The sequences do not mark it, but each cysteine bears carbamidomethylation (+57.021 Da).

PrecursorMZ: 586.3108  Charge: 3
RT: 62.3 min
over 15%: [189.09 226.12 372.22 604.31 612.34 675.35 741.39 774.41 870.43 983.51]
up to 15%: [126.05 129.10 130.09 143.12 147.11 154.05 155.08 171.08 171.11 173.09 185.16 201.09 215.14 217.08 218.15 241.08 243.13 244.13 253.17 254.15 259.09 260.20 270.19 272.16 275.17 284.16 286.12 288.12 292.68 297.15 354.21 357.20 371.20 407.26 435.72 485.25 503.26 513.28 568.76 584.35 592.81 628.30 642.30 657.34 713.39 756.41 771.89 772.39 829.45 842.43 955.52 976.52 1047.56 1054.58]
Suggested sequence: LRENVEELVATMPGAK
Conf.: 0.99
Modified residues: none; Chemical formula: C75H129N21O25S; Precursor mass error: -4.7 ppm; Share of listed intensity explained: 81%; Cleavages seen: 13 of 15; Protein match: Enoyl-[acyl-carrier-protein] reductase [NADH] (fabI, A0A0K2G6S1); Species: Nitrospira moscoviensis; Neutral mass: 1755.911 Da; Order taken from the database: L1-R2, E3-N4
Annotated peaks:
- 147.11: y1
- 218.15: y2
- 275.17: y3
- 372.22: y4
- 503.26: y5
- 604.31: y6
- 675.35: y7
- 774.41: y8
- 270.19: b2
- 513.28: b4
- 612.34: b5
- 741.39: b6
- 371.20: b6^2
- 870.43: b7
- 435.72: b7^2
- 983.51: b8
- 129.10: y1-H2O
- 130.09: y1-NH3
- 354.21: y4-H2O
- 657.34: y7-H2O
- 756.41: y8-H2O
- 253.17: b2-NH3
- 584.35: a5
- 713.39: a6
- 842.43: a7
- 955.52: a8
- 143.12: int(VA-CO)
- 155.08: int(PG)
- 171.11: int(VA)
- 173.09: int(AT)
- 215.14: int(EL-CO)
- 226.12: int(PGA)
- 241.08: int(EE-H2O)
- 243.13: int(EL)
- 254.15: int(VAT-H2O)
- 259.09: int(EE)
- 272.16: int(VAT)
- 286.12: int(MPG)

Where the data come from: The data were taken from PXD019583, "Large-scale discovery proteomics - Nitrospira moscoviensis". This one is from Nitrospira moscoviensis. Peptides were produced with trypsin as the protease. The instrument in this experiment was Q Exactive.